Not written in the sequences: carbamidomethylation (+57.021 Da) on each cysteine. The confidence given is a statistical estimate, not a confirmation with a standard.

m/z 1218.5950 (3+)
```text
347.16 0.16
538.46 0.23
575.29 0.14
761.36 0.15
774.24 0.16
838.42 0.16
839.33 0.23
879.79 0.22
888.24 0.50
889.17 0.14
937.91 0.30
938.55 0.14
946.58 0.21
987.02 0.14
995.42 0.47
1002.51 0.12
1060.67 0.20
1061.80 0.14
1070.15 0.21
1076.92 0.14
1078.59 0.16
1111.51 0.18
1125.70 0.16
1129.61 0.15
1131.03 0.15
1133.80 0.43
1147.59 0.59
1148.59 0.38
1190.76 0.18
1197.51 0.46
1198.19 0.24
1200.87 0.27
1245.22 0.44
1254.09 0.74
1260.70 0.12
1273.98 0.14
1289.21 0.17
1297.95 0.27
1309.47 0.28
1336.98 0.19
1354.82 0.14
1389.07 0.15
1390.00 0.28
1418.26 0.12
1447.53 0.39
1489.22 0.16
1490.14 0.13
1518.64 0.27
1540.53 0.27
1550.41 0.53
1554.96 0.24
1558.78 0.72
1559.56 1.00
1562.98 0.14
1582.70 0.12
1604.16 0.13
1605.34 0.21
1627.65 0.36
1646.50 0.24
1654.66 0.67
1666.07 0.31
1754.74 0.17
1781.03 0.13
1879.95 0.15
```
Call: SIEAHPNATVQFN[Deamidated]HEVVDFEQLSNGQWEVTVK - 25% / SIEAHPNATVQFNHEVVDFEQ[Deamidated]LSNGQWEVTVK - 25% / SIEAHPN[Deamidated]ATVQFNHEVVDFEQLSNGQWEVTVK - 15% / SIEAHPNATVQ[Deamidated]FNHEVVDFEQLSNGQWEVTVK - 10%
The peaks do not settle the modification site.
Measured neutral mass: 3652.763 Da
Fragment annotation (top candidate):
1254.09 → b22^2+ or y21^2+
1558.78 → y27^2+
1654.66 → b29^2+
1147.59 → y10
888.24 → b16^2+
995.42 → b18^2+
1197.51 → b21^2+
1133.80 → b20^2+
1447.53 → b26^2+
1627.65 → y28^2+
937.91 → b17^2+
1540.53 → b27^2+
1297.95 → b23^2+
839.33 → b15^2+
538.46 → b5
946.58 → y8
1060.67 → y9
1754.74 → b31^2+
347.16 → y3
774.24 → b14^2+
761.36 → y6
1129.61 → y10-H2O
1061.80 → y9 isotope
1354.82 → b24^2+
575.29 → y5
1260.70 → y11
1002.51 → b10-H2O

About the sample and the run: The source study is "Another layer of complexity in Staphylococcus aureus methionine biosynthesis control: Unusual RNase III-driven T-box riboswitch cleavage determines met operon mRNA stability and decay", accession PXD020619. Material from Staphylococcus aureus subsp. aureus str. Newman was analysed. Digestion enzyme: trypsin. Ion dissociation was performed by CID. Fragment masses are of low resolution, good to about 0.5 m/z.